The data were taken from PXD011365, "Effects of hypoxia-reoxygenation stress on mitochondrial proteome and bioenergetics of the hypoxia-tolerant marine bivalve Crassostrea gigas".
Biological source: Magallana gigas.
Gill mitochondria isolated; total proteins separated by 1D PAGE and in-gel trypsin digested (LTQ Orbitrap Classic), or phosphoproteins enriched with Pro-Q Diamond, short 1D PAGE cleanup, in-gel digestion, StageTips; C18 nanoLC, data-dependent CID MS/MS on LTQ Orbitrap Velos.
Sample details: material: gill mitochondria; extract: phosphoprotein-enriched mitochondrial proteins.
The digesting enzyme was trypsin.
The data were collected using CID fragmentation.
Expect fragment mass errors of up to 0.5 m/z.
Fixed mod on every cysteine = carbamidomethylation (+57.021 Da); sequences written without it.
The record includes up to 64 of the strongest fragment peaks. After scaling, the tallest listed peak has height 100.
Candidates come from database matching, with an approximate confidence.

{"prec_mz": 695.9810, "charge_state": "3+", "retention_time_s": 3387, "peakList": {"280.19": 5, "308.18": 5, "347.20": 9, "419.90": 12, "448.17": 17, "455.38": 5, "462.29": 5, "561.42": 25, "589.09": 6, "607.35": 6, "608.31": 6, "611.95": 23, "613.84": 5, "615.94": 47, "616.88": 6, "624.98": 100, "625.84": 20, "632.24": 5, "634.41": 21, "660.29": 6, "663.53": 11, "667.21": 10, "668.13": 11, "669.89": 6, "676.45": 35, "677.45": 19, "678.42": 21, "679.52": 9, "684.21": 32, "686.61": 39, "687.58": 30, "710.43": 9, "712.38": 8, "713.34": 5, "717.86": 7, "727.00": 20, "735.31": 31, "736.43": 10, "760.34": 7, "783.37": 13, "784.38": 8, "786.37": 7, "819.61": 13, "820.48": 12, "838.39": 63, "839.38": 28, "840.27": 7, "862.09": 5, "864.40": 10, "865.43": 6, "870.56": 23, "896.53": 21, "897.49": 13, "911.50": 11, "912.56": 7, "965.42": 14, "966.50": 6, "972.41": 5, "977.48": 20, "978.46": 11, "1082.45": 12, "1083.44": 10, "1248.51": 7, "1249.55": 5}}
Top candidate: VMHQDVQPGETETWTGDR (prob. 0.90)
Formula: C87H132N26O32S
Theoretical neutral mass: 2084.9222 Da
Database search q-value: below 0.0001
Order taken from the database: V1-V6, P8-E10, G16-R18
Fragment matches:
- y3, 347.20
- b7++, 419.90
- y4, 448.17
- b10++, 561.42
- b11++, 611.95
- y11-H2O++, 615.94
- y11++, 624.98
- y5, 634.41
- b12-H2O++, 667.21
- b12++, 676.45
- b6, 710.43
- b13-H2O++, 717.86
- b13++, 727.00
- y6, 735.31
- y6 M+1, 736.43
- b7, 838.39
- b7 M+1, 839.38
- y7, 864.40
- y7 M+1, 865.43
- b15++, 870.56
- y8, 965.42
- y8 M+1, 966.50
- y11, 1248.51
- y11 M+1, 1249.55